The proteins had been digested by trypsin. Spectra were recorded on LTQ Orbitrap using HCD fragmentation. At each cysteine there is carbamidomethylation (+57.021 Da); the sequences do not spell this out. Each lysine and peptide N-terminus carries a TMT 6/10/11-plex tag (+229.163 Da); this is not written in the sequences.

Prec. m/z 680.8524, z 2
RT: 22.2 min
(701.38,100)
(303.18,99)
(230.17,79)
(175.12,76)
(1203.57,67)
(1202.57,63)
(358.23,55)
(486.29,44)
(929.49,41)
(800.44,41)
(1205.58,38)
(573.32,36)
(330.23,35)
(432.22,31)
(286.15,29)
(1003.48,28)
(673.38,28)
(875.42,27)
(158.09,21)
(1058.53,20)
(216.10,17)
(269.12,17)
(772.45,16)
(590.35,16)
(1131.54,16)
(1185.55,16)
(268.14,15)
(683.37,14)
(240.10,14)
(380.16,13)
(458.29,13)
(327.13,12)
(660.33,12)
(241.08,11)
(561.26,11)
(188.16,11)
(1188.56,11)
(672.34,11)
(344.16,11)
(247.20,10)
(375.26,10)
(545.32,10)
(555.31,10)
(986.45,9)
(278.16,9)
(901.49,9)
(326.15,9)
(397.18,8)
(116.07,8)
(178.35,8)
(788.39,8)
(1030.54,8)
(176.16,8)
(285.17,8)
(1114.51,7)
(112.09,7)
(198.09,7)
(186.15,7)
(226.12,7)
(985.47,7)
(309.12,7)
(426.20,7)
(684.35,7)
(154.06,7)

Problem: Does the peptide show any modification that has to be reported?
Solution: No modifications to list.

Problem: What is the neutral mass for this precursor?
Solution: Using (m/z − 1.00728) × 2, the mass is 1359.690 Da.

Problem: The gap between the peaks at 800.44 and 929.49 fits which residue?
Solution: That is a gap of 129.05, so it matches glutamate (E) (residue mass 129.04).

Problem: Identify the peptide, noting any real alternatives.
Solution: QQSQVEEQR
Match probability: 0.99
Competing matches: none close

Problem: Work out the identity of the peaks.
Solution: b4 (701.38); y2 (303.18); whole tag (230.17); y1 (175.12); b1 (358.23); b2 (486.29); b6 (929.49); b5 (800.44); b3 (573.32); a1 (330.23); y3 (432.22); y2-NH3 (286.15); y8 (1003.48); a4 (673.38); y7 (875.42); y1-NH3 (158.09); b7 (1058.53); int. QS (216.10); a5 (772.45); b4-H2O (683.37); a2 (458.29); y5 (660.33); y4 (561.26); parent-NH3++ (672.34); int. QSQ (344.16); a3 (545.32); b3-H2O (555.31); y8-NH3 (986.45); a6 (901.49); int. QSQ-H2O (326.15); y6 (788.39); a7 (1030.54); y2-H2O (285.17); imm(R-NH3) (112.09); int. QS-H2O (198.09); y8-H2O (985.47); b4-NH3 (684.35)

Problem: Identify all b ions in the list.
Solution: b1, b2, b3, b4, b5, b6 and b7.

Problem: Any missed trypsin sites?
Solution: No missed sites.

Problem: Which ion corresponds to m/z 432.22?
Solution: The signal at m/z 432.22 is annotated y3: the last 3 residues (EQR), charge 1+.

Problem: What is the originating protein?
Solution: GRIP and coiled-coil domain-containing protein 1 (GCC1, Q96CN9, Homo sapiens), residues 354 to 362; number of other genes with the same peptide: 1.